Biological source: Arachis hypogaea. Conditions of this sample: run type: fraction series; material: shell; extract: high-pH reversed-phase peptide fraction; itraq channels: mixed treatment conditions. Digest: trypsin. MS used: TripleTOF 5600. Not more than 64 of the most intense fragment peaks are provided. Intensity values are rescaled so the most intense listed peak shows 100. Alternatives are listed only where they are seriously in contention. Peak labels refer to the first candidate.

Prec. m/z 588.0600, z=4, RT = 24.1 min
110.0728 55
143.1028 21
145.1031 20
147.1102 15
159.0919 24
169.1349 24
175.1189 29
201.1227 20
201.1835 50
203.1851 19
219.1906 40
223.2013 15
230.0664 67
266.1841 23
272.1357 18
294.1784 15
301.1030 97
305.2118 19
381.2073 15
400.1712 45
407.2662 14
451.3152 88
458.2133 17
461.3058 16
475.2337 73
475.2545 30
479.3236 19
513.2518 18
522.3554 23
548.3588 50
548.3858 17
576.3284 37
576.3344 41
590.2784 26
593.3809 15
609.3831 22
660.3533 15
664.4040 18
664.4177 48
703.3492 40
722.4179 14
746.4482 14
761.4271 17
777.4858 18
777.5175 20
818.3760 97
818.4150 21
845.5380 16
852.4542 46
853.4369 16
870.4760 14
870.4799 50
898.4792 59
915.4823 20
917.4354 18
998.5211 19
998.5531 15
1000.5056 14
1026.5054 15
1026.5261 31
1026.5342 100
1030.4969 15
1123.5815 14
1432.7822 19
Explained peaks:
175.1189: y1 +R
475.2337: y3 +WN
590.2784: y4 +D
703.3492: y5 +L
818.3760: y6 +D
917.4354: y7 +V
461.3058: b1 +[iTRAQ8plex]-R
576.3344: b2 +N[Deamidated]
761.4271: b4 +AN
381.2073: b4++
898.4792: b5 +H
1026.5342: b6 +Q
1123.5815: b7 +P
660.3533: b9++ +PV
1432.7822: b10 +L
272.1357: y2-NH3
458.2133: y3-NH3
870.4760: a5
294.1784: PPV internal
110.0728: imm. H
159.0919: imm. W
305.2118: cleaved tag
Candidate peptides:
- [iTRAQ8plex]-RN[Deamidated]ANHQPPVLVDLDWNR [0.65]
- [iTRAQ8plex]-R[Deamidated]NANHQPPVLVDLDWNR [0.30]
- [iTRAQ8plex]-RNAN[Deamidated]HQPPVLVDLDWNR [0.05]
Too few site-determining ions to place the modification firmly.